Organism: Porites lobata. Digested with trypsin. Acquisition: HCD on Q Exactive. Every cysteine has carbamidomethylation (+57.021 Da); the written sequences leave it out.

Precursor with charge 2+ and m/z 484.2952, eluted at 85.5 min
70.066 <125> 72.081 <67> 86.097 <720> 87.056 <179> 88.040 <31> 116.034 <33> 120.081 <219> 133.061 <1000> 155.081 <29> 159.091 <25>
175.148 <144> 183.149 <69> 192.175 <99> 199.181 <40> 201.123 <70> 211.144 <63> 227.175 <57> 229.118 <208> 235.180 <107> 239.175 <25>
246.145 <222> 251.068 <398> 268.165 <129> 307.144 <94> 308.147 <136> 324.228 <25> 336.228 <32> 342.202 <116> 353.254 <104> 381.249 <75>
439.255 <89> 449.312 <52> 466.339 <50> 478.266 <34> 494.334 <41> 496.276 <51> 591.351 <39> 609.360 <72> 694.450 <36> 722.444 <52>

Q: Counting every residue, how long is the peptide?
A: 9 amino acid residues.

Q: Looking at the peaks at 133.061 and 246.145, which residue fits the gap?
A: The gap amounts to 113.084; the matching residue is leucine or isoleucine (L/I) at residue mass 113.084.

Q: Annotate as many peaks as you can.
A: {"133.061": "y1", "246.145": "y2", "268.165": "b3", "381.249": "b4", "494.334": "b5", "609.360": "b6", "722.444": "b7", "116.034": "y1-NH3", "229.118": "y2-NH3", "342.202": "y3-NH3", "591.351": "b6-H2O", "353.254": "a4", "466.339": "a5", "694.450": "a7", "155.081": "internal-GP", "183.149": "internal-PL-CO", "199.181": "internal-LL-CO", "211.144": "internal-PL", "227.175": "internal-LL", "324.228": "internal-PLL", "439.255": "internal-PLLD", "70.066": "imm. P", "86.097": "imm. L/I", "87.056": "imm. N", "88.040": "imm. D"}

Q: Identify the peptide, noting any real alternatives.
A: {"LGPLLDILN": 0.99}

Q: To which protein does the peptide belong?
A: GH18 domain-containing protein (PLOB_00044409, A0ABN8PJ67), residues 204 to 212; the same sequence is also encoded elsewhere (other genes: 1).